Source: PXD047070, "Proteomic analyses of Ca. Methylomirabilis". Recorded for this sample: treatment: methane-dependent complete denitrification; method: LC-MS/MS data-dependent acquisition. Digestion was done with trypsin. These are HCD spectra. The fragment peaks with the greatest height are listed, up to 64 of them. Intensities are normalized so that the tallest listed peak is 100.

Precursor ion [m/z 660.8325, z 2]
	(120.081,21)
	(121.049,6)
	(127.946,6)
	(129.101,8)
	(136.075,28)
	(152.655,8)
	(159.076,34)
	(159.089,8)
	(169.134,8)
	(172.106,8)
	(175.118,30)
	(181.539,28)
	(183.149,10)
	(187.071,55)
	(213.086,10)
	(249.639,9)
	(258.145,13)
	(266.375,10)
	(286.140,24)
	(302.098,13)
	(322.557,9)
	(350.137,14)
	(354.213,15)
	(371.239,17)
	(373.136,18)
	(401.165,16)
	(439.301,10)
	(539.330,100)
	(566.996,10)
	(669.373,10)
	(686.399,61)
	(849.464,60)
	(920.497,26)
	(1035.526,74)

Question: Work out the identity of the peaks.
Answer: 175.118 [y1] | 371.239 [y3] | 539.330 [y5] | 686.399 [y6] | 849.464 [y7] | 920.497 [y8] | 1035.526 [y9] | 187.071 [b2] | 286.140 [b3] | 401.165 [b4] | 354.213 [y3-NH3] | 669.373 [y6-NH3] | 159.076 [a2] | 258.145 [a3] | 350.137 [int. DAY] | 120.081 [imm(F)] | 136.075 [imm(Y)]

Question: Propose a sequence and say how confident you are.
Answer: DAVDAYFPAPVR, high

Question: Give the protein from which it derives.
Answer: Elongation factor Tu (tufB, D5MK17, Methylomirabilis oxygeniifera), residues 200 to 211.